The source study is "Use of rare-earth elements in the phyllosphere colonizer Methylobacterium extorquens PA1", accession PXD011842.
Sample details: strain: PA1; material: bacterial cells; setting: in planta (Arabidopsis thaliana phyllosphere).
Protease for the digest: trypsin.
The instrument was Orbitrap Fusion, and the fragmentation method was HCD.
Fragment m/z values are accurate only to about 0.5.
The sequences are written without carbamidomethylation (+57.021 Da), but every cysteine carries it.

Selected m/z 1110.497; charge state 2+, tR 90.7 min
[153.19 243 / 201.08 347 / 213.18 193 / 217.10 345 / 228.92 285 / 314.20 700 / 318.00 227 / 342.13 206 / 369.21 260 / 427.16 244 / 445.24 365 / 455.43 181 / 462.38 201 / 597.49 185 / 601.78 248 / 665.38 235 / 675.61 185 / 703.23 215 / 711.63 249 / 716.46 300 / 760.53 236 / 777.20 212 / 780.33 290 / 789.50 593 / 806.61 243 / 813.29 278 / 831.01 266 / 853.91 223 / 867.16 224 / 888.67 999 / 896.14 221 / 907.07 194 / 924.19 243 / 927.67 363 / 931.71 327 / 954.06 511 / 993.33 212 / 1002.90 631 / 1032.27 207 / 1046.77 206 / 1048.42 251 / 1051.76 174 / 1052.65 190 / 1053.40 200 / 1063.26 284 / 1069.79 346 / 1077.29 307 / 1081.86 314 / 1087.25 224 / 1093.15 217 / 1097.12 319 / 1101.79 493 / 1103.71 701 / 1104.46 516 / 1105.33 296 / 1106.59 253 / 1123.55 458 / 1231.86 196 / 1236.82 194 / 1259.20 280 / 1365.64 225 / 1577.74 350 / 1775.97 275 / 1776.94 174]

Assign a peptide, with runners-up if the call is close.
{"TDPMPTPDELAEYYSTAYR": 0.99}

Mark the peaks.
mz,ion
217.10,b2
314.20,b3
427.16,b4-H2O
445.24,b4
597.49,y5
760.53,y6
789.50,y13(2+)
831.01,y14-H2O(2+)
888.67,y15(2+)
954.06,y16(2+)
1002.90,y17(2+)
1052.65,y8
1101.79,parent-H2O(2+)
1106.59,y9-NH3
1123.55,y9
1365.64,y11
1577.74,y13
1775.97,y15
1776.94,y15 13C

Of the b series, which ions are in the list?
b2, b3 and b4.